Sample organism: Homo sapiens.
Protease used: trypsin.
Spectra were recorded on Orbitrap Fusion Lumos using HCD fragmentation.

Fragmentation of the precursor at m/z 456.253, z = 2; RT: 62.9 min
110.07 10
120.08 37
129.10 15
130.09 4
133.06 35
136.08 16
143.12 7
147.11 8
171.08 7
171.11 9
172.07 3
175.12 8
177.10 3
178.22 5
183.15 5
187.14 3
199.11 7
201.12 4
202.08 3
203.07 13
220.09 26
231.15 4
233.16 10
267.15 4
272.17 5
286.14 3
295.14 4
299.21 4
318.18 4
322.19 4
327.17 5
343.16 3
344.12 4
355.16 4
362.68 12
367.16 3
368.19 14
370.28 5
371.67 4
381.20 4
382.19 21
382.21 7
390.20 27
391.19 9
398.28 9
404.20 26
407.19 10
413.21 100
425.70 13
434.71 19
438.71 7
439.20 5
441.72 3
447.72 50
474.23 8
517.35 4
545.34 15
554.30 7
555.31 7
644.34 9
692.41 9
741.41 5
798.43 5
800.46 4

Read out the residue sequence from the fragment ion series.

Precursor m/z 456.253 at 2+ works out to 910.491 Da neutral mass.

y series | from C-terminus | start H2O + H+ (19.018):
y1 133.06: +114.04 = N
y2 220.09: +87.03 = S
y3 367.16: +147.07 = F
Delta (MH+ - last y): 544.34 = residues not identified by this step

b series, N-terminal residue first, counted from a proton (1.007):
b(n) 299.21: +298.20 = residues not identified by this step
b(n) 398.28: +99.07 = V
b(n) 545.34: +147.06 = F
b(n) 692.41: +147.07 = F
What remains between the final b ion and the whole peptide (MH+, less water)? 201.08 = possibly N + S

Result: {298.20}VFFSN, incomplete where a mass is shown.

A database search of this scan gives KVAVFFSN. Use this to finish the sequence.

KVA weighs 298.200, for the gap of 298.20.
Whole peptide: calculated 910.491 Da, measured 910.491.

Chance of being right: 98%
Assignments: y(1) at 133.06, y(2) at 220.09, y(3) at 367.16, b(3) at 299.21, b(4) at 398.28, b(5) at 545.34, b(6) at 692.41, y(2)-H2O at 202.08, y(2)-NH3 at 203.07, a(4) at 370.28, a(5) at 517.35, int(AVF) at 318.18, immonium F at 120.08